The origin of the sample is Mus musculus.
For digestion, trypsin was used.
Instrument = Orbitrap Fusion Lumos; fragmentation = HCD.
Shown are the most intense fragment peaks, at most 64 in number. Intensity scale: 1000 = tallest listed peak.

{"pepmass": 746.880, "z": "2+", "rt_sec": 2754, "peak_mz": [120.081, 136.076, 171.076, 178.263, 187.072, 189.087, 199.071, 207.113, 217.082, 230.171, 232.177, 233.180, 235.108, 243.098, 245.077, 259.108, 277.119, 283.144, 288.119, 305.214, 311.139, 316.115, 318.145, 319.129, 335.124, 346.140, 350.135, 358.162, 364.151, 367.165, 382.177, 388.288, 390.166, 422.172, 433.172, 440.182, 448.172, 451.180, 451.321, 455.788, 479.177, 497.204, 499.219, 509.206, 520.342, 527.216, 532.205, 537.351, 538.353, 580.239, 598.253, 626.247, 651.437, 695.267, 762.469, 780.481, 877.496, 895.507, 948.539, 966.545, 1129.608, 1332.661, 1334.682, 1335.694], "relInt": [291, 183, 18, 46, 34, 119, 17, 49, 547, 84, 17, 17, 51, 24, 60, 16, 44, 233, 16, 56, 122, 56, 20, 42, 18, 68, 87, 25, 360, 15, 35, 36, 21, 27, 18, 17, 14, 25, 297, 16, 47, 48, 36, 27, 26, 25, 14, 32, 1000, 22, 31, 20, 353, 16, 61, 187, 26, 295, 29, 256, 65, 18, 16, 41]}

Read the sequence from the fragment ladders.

Neutral mass 1491.745 Da (precursor m/z 746.880, 2+).

Starting from water plus a proton (19.018), the y series reads from the C-terminus:
y1 451.321: +432.303 = K(+304.21)
y2 538.353: +87.032 = S
y3 651.437: +113.084 = L/I
y4 780.481: +129.044 = E
y5 895.507: +115.026 = D
y6 966.545: +71.038 = A
y7 1129.608: +163.063 = Y
MH+ - last y ion: 363.14 = residues left unassigned

b ions read from the N-terminal end; the starting point is a proton (1.007):
b2 217.082: +216.075 = a gap, perhaps D + T, or E + S
b3 364.151: +147.069 = F
b4 527.216: +163.065 = Y
b5 598.253: +71.037 = A

The steps fix <216.075>FYADELSK[TMTpro], where a mass stands for residues that they leave open. Leu and Ile weigh the same, so both are written L.

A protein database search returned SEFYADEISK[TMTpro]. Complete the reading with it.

SE weighs 216.075, for the gap of 216.075.
The whole peptide comes to 1491.742 Da, against 1491.745 measured.

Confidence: very strong, 99%
Fragment ions:
451.321	y1
538.353	y2
651.437	y3
780.481	y4
895.507	y5
966.545	y6
1129.608	y7
217.082	b2
364.151	b3
527.216	b4
598.253	b5
520.342	y2-H2O
762.469	y4-H2O
877.496	y5-H2O
948.539	y6-H2O
199.071	b2-H2O
346.140	b3-H2O
509.206	b4-H2O
580.239	b5-H2O
695.267	b6-H2O
189.087	a2
499.219	a4
187.072	internal AD
207.113	internal YA-CO
235.108	internal YA
245.077	internal DE
259.108	internal EF-H2O
277.119	internal EF
283.144	internal FY-CO
311.139	internal FY
316.115	internal ADE
350.135	internal YAD
358.162	internal DEI
382.177	internal FYA
422.172	internal EFY-H2O
440.182	internal EFY
479.177	internal YADE
497.204	internal FYAD
120.081	immonium F
136.076	immonium Y
305.214	cleaved tag